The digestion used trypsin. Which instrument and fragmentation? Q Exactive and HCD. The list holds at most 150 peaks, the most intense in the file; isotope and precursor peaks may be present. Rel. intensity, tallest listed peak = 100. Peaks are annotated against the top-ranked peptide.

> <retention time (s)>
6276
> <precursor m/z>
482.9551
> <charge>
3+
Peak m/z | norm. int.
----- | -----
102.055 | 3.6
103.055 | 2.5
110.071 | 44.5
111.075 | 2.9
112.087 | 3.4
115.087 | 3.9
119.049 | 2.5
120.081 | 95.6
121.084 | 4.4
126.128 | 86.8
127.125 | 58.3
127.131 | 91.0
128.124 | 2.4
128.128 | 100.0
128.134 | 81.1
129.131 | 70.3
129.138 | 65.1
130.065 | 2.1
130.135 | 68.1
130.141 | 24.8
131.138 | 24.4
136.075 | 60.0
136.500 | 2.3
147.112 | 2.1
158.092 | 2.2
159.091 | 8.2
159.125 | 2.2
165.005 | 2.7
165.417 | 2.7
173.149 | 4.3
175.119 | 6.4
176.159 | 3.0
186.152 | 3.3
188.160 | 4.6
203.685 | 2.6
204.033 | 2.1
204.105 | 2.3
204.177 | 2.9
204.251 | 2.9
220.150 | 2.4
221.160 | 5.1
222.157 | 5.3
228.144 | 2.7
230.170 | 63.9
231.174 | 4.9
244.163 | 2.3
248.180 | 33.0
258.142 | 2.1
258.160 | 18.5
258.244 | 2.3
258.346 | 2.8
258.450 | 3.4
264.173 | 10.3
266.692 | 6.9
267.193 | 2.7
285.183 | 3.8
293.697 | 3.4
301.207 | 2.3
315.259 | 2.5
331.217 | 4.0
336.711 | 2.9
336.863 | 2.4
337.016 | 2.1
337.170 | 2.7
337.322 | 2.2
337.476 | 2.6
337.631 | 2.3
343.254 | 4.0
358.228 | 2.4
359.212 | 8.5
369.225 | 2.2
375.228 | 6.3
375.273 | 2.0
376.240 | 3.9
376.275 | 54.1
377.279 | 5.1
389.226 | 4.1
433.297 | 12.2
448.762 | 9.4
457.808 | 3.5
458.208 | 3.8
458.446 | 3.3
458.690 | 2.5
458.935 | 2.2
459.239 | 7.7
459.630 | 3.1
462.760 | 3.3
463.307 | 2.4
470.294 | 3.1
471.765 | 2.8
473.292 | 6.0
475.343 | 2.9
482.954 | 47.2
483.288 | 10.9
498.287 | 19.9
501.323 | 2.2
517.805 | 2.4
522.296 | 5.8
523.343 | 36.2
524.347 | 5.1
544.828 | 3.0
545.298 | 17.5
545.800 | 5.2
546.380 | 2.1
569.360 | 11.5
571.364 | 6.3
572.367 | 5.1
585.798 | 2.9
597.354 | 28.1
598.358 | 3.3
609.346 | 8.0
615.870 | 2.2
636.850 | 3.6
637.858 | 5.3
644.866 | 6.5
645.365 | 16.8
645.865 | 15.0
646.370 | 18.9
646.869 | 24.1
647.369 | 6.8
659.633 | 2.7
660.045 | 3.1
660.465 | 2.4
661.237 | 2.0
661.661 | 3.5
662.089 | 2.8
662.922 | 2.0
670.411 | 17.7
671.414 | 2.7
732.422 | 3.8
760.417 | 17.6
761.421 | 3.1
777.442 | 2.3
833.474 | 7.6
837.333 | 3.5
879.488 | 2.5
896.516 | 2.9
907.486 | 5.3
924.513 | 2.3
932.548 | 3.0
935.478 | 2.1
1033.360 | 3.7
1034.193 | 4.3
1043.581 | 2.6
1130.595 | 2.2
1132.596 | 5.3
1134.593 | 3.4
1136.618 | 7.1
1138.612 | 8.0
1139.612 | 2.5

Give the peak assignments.
m/z 376.275: y1 +K[+229.1629]
m/z 523.343: y2 +F
m/z 670.411: y3 +F
m/z 833.474: y4 +Y
m/z 932.548: y5 +V
m/z 544.828: y6++ +R
m/z 359.212: b1 +[+229.1629]-E
m/z 258.160: b2++ +R
m/z 777.442: b4 +VY
m/z 389.226: b4++
m/z 924.513: b5 +F
m/z 462.760: b5++
m/z 498.287: b2-NH3
m/z 597.354: b3-NH3
m/z 760.417: b4-NH3
m/z 907.486: b5-NH3
m/z 331.217: a1
m/z 896.516: a5
m/z 482.954: p+++
m/z 458.208: int. YFF
m/z 102.055: imm. E
m/z 112.087: imm. R-NH3
m/z 120.081: imm. F
m/z 136.075: imm. Y
m/z 230.170: tag ion
m/z 126.128: reporter
m/z 127.125: reporter
m/z 127.131: reporter
m/z 128.124: reporter
m/z 128.128: reporter
m/z 128.134: reporter
m/z 129.131: reporter
m/z 129.138: reporter
m/z 130.135: reporter
m/z 130.141: reporter
m/z 131.138: reporter
m/z 121.084: imm. F isotope
m/z 231.174: tag ion isotope
m/z 377.279: y1 isotope
m/z 483.288: p+++ isotope
m/z 524.347: y2 isotope
m/z 598.358: b3-NH3 isotope
m/z 671.414: y3 isotope
m/z 761.421: b4-NH3 isotope

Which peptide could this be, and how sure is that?
[+229.1629]-ERVYFFK[+229.1629]
Estimated confidence: 0.99
Also possible: none found

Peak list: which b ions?
b1, b2, b4 and b5.